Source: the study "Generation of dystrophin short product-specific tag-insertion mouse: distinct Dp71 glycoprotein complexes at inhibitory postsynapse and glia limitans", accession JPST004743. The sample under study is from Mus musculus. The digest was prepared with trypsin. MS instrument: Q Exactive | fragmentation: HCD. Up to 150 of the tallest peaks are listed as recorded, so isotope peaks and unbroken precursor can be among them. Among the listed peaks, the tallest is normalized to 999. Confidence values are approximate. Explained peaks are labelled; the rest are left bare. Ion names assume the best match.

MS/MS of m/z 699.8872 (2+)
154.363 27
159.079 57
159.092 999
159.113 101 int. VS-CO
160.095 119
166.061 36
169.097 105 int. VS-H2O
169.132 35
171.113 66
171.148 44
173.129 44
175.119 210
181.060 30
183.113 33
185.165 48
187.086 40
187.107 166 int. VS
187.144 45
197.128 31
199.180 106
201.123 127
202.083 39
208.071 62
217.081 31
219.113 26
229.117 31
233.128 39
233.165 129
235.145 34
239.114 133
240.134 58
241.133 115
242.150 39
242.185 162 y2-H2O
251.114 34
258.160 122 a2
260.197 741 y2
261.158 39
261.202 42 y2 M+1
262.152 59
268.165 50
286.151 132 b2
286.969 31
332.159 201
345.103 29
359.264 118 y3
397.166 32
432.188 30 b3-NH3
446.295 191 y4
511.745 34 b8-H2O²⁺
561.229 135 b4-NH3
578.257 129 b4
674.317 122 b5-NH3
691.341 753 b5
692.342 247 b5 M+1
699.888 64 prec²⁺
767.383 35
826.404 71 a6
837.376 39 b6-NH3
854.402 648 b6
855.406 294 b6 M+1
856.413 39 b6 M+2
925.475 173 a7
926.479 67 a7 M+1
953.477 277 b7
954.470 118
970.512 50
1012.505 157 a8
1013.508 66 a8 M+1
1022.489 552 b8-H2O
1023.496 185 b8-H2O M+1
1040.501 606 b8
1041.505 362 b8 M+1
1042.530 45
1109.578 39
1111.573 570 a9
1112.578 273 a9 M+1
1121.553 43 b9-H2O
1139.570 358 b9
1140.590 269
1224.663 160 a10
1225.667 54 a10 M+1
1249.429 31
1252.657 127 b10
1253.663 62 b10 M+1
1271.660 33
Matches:
1) [Formyl]-TRYEIYVSVLK, 75%
2) T[Formyl]RYEIYVSVLK, 5%
3) other, 20%
The peaks do not settle the modification site.
Neutral mass: 1397.760 Da